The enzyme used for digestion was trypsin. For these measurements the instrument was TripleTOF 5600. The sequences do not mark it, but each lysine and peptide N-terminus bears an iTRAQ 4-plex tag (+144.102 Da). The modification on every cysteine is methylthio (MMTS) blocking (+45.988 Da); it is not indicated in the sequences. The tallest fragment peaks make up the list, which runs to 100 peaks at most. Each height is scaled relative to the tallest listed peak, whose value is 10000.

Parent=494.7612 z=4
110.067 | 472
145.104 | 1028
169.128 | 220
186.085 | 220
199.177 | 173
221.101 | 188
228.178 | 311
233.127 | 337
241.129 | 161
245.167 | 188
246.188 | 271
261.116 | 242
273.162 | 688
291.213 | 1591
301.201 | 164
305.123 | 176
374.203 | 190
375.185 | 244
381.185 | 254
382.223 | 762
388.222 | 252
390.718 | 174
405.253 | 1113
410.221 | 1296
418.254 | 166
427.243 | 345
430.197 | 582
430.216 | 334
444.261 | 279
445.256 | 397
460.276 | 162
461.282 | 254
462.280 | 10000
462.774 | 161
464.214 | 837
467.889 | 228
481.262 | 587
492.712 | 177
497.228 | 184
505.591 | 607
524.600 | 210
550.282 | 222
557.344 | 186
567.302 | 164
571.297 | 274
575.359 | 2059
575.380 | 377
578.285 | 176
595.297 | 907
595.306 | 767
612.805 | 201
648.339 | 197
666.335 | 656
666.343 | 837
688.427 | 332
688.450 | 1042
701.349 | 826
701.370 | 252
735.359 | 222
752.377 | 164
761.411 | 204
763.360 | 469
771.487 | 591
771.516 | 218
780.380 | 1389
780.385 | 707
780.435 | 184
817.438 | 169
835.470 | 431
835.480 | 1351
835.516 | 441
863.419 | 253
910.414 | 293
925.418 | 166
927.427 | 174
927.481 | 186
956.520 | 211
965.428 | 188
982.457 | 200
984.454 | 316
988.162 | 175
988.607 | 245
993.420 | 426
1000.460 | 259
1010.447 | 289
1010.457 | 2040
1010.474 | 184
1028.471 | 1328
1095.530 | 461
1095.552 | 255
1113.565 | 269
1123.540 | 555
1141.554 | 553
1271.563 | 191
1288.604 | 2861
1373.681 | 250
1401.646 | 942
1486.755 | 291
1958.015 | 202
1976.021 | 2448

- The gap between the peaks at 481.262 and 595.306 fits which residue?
  The spacing comes out at 114.044. That corresponds to asparagine (N), residue mass 114.043.

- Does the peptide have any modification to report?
  Yes. Modification entry: oxidation on M7 and oxidation on M10.

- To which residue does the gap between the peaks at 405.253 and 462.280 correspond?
  The difference is 57.027, which corresponds to glycine (G), residue mass 57.021.

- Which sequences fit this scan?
  QHANANM[Oxidation]TIM[Oxidation]LIGNK
Match probability: 99%

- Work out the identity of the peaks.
  291.21 = y(1)+, 405.25 = y(2)+, 462.28 = y(3)+, 575.36 = y(4)+, 688.45 = y(5)+, 835.48 = y(6)+, 410.22 = b(2)+, 481.26 = b(3)+, 595.31 = b(4)+, 666.34 = b(5)+, 780.39 = b(6)+, 927.43 = b(7)+, 464.21 = b(7)++, 1028.47 = b(8)+, 1141.55 = b(9)+, 1288.60 = b(10)+, 1401.65 = b(11)+, 701.35 = b(11)++, 445.26 = y(3)-NH3+, 771.49 = y(6)-CH4SO+, 578.29 = b(4)-NH3+, 648.34 = b(5)-H2O+, 763.36 = b(6)-NH3+, 863.42 = b(7)-CH4SO+, 910.41 = b(7)-NH3+, 1010.46 = b(8)-H2O+, 1123.54 = b(9)-H2O+, 1271.56 = b(10)-NH3+, 1373.68 = a(11)+, 1976.02 = precursor+, 186.09 = int AN

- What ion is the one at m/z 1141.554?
  At m/z 1141.554: b(9)+, corresponding to the first 9 residues (QHANANMTI), charge 1+.

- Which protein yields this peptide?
  Ras-related protein RABB1c (RABB1C, P92963), residues 106 to 120.

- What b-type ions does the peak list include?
  b2, b3, b4, b5, b6, b7, b8, b9, b10 and b11.